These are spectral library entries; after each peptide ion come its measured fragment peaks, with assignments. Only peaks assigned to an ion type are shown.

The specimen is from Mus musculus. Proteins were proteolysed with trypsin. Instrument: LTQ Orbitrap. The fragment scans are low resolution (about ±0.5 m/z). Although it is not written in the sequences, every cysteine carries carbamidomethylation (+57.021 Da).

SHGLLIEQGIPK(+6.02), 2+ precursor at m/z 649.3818
1) 225.07 [12] b(2)
2) 250.22 [10] y(2)
3) 282.29 [7] b(3)
4) 395.25 [12] b(4)
5) 508.40 [15] b(5)
6) 548.52 [11] y(5)
7) 640.21 [60] prec-H2O++
8) 677.59 [16] y(6)
9) 750.52 [10] b(7)
10) 903.64 [30] y(8)
11) 935.50 [14] b(9)
12) 1048.66 [100] b(10)
13) 1049.73 [5] b(10) 13C
14) 1073.78 [45] y(10)
Confidence: near certain

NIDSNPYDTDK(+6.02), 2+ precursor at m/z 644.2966
1) 200.25 [13] a(2)
2) 228.24 [12] b(2)
3) 326.11 [2] b(3)-NH3
4) 343.06 [7] b(3)
5) 369.00 [4] y(3)
6) 526.02 [7] b(5)-H2O
7) 544.11 [6] b(5)
8) 744.19 [24] y(6)
9) 858.39 [14] y(7)
10) 919.15 [7] b(8)
11) 945.38 [15] y(8)
12) 1060.38 [100] y(9)
13) 1061.35 [14] y(9) 13C
Confidence: near certain

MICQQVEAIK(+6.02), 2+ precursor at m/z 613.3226
1) 217.21 [13] a(2)
2) 245.06 [10] b(2)
3) 337.23 [9] y(3)
4) 405.08 [14] b(3)
5) 466.22 [13] y(4)
6) 491.56 [63] y(8)++
7) 548.28 [18] y(5)-NH3 or y(9)++
8) 604.72 [100] prec-H2O++
9) 693.49 [8] y(6)
10) 821.42 [13] y(7)
11) 889.44 [7] b(7)
12) 960.27 [9] b(8)
13) 981.40 [30] y(8)
Confidence: near certain